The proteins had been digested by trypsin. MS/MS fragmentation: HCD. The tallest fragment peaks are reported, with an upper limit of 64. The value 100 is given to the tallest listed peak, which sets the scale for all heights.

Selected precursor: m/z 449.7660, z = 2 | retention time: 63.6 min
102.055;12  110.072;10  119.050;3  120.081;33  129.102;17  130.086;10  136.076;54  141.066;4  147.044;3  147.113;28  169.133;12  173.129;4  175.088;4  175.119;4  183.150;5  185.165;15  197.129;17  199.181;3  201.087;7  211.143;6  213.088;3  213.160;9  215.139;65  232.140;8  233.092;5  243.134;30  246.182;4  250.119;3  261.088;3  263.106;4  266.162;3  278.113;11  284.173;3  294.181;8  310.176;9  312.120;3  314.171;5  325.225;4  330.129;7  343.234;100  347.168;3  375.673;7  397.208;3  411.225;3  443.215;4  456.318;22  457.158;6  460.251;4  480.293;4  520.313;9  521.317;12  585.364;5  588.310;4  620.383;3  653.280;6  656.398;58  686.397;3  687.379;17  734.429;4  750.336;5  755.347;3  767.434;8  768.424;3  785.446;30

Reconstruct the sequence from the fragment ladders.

Charge 2+ and m/z 449.7660 put the neutral mass of the precursor at 897.517 Da.

The y series goes from the C-terminus, and its starting value is water plus a proton (19.018):
y1 147.113: +128.095 = K
y2 246.182: +99.069 = V
y3 343.234: +97.052 = P
y4 456.318: +113.084 = L/I
y5 585.364: +129.046 = E
y6 656.398: +71.034 = A
y7 785.446: +129.048 = E
Delta (MH+ - last y): 113.08 = L/I

b ladder as read from the N-terminus, with a proton (1.007) as the base:
b2 243.134: +242.127 = possibly E + L/I, or K + N
b3 314.171: +71.037 = A
b4 443.215: +129.044 = E

The matched peptide reads LEAEIPVK and has a calculated mass of 897.517 Da. The mass differences alone cannot distinguish L from I.

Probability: 0.99
Annotated peaks:
imm E	102.06
y1-H2O	129.10
y1-NH3	130.09
y1	147.11
int. PV-CO	169.13
int. IP-CO	183.15
int. PV	197.13
int. EA	201.09
int. IP	211.14
a2	215.14
b2	243.13
y2	246.18
int. EAE-H2O	312.12
b3	314.17
y3-H2O	325.23
int. EAE	330.13
y3	343.23
int. AEIP	411.23
b4	443.22
y4	456.32
y5	585.36
y6	656.40
y7-H2O	767.43
y7	785.45